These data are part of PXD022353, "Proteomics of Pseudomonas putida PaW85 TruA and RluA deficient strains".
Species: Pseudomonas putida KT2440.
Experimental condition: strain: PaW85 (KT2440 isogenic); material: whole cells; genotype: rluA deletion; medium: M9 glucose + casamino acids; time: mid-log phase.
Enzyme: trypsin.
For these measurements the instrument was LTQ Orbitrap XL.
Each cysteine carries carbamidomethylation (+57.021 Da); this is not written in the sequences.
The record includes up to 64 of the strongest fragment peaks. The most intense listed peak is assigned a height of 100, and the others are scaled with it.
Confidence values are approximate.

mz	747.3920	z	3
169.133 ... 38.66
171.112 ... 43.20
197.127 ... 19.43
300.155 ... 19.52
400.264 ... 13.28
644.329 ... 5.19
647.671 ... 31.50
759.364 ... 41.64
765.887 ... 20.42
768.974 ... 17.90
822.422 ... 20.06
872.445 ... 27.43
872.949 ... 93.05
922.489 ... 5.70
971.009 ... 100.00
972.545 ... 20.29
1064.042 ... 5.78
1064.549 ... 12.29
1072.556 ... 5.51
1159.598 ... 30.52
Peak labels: 400.264 is y3 +RPK | 644.329 is y5 +ED | 759.364 is y6 +D | 872.445 is y7 +I | 1072.556 is y9 +SL | 1159.598 is y10 +S | 765.887 is y13++ +EEL | 822.422 is y14++ +L | 872.949 is y15++ +T | 922.489 is y16++ +V | 971.009 is y17++ +P | 647.671 is y17+++ | 1064.042 is y19++ +GE | 171.112 is b2 +LG | 300.155 is b3 +E | 169.133 is internal PV-CO | 197.127 is internal PV | 1064.549 is y19++ iso1
Sequences that fit:
#1 LGEPVTLEELSSLIDEDRPK | almost certain
Formula: C97H162N24O36
Cleavages seen: 13 of 19
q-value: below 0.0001
Protein match: Nucleoid-associated protein PP_0973 (PP_0973, Q88P80)
Location: 239-258
Species: Pseudomonas putida